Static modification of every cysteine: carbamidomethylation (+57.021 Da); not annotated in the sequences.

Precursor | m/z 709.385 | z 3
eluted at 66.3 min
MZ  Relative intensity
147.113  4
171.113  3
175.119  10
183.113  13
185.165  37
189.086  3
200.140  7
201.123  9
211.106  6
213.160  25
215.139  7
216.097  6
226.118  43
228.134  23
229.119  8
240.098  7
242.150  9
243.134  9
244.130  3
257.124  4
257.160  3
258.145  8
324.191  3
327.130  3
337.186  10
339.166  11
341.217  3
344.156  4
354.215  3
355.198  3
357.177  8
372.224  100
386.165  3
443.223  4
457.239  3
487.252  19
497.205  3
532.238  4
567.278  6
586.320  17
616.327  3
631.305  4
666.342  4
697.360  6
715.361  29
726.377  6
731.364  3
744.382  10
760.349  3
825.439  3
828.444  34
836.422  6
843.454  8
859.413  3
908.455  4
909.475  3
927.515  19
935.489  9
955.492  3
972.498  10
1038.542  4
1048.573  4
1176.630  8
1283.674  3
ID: IVSTSQQVEVQVLEVDPQK - 99%
Theoretical neutral mass: 2125.1267 Da
Matched intensity: 80%
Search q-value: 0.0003
Measured neutral mass: 2125.133 Da
Residues whose order the peaks leave open: I1-V2, S3-Q6, V10-Q11, P17-Q18
Assignments:
| m/z | ion |
|---|---|
| 147.113 | y1 |
| 372.224 | y3 |
| 487.252 | y4 |
| 244.130 | y4^2 |
| 586.320 | y5 |
| 715.361 | y6 |
| 828.444 | y7 |
| 927.515 | y8 |
| 1283.674 | y11 |
| 213.160 | b2 |
| 616.327 | b6 |
| 744.382 | b7 |
| 843.454 | b8 |
| 972.498 | b9 |
| 257.160 | y2-H2O |
| 258.145 | y2-NH3 |
| 354.215 | y3-H2O |
| 355.198 | y3-NH3 |
| 697.360 | y6-H2O |
| 1038.542 | y9-NH3 |
| 726.377 | b7-H2O |
| 825.439 | b8-H2O |
| 185.165 | a2 |
| 189.086 | int(ST) |
| 200.140 | int(QV-CO) |
| 201.123 | int(VE-CO) |
| 211.106 | int(VE-H2O) |
| 215.139 | int(LE-CO) |
| 216.097 | int(SQ) |
| 226.118 | int(PQ) |
| 228.134 | int(QV) |
| 229.119 | int(VE) |
| 243.134 | int(LE) |
| 257.124 | int(QQ) |
| 339.166 | int(QVE-H2O) |
| 341.217 | int(QVL) |
| 344.156 | int(SQQ) |
| 357.177 | int(QVE) |
| 443.223 | int(SQQV) |

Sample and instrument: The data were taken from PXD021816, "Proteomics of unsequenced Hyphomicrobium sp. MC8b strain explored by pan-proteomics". The origin of the sample is Hyphomicrobium sp. MC8b. The sample: strain: MC8b; material: cells; medium: mineral minimal medium; time: exponential phase; genome: PRJEB40967. Digestion protease: trypsin. Data acquired on Q Exactive HF.